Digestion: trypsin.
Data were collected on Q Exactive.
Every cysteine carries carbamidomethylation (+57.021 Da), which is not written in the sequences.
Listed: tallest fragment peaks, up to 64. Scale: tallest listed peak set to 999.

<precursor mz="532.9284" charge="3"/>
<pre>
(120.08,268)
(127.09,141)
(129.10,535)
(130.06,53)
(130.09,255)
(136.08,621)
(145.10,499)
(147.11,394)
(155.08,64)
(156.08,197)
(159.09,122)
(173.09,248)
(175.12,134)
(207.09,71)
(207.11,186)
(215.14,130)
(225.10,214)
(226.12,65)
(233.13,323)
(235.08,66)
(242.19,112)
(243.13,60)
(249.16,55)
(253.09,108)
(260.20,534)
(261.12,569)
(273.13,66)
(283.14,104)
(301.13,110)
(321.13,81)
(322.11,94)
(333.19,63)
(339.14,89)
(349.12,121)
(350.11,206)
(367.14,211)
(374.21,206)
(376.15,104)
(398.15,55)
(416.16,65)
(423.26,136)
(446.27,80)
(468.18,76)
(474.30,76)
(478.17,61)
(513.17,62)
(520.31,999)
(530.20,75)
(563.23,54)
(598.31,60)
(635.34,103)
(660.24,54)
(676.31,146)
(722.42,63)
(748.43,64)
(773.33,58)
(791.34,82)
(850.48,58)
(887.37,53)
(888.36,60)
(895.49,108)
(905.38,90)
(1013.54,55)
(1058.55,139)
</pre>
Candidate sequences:
  ATNDHYFIDPYLK | 99%
PTMs: none
Chemical formula: C75H105N17O22
Bonds covered: 10 of 12
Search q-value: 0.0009
Observed mass: 1595.763 Da
Termini: one end was not made by the enzyme
Ion assignments:
<pre>
(120.08,268) "imm(F)"
(127.09,141) "?"
(129.10,535) "y1-H2O"
(130.06,53) "?"
(130.09,255) "y1-NH3"
(136.08,621) "imm(Y)"
(145.10,499) "a2"
(147.11,394) "y1"
(155.08,64) "b2-H2O"
(156.08,197) "?"
(159.09,122) "?"
(173.09,248) "b2"
(175.12,134) "?"
(207.09,71) "?"
(207.11,186) "?"
(215.14,130) "?"
(225.10,214) "internal-DH-CO"
(226.12,65) "?"
(233.13,323) "internal-PY-CO"
(235.08,66) "?"
(242.19,112) "y2-H2O"
(243.13,60) "?"
(249.16,55) "?"
(253.09,108) "internal-DH"
(260.20,534) "y2"
(261.12,569) "internal-PY"
(273.13,66) "internal-HY-CO"
(283.14,104) "?"
(301.13,110) "internal-HY"
(321.13,81) "?"
(322.11,94) "?"
(333.19,63) "?"
(339.14,89) "?"
(349.12,121) "?"
(350.11,206) "?"
(367.14,211) "internal-NDH"
(374.21,206) "internal-PYL"
(376.15,104) "internal-DPY"
(398.15,55) "?"
(416.16,65) "internal-DHY"
(423.26,136) "y3"
(446.27,80) "?"
(468.18,76) "internal-TNDH"
(474.30,76) "?"
(478.17,61) "?"
(513.17,62) "?"
(520.31,999) "y4"
(530.20,75) "internal-NDHY"
(563.23,54) "internal-DHYF"
(598.31,60) "y9 2+"
(635.34,103) "y5"
(660.24,54) "?"
(676.31,146) "?"
(722.42,63) "?"
(748.43,64) "y6"
(773.33,58) "?"
(791.34,82) "?"
(850.48,58) "?"
(887.37,53) "?"
(888.36,60) "?"
(895.49,108) "y7"
(905.38,90) "?"
(1013.54,55) "?"
(1058.55,139) "y8"
</pre>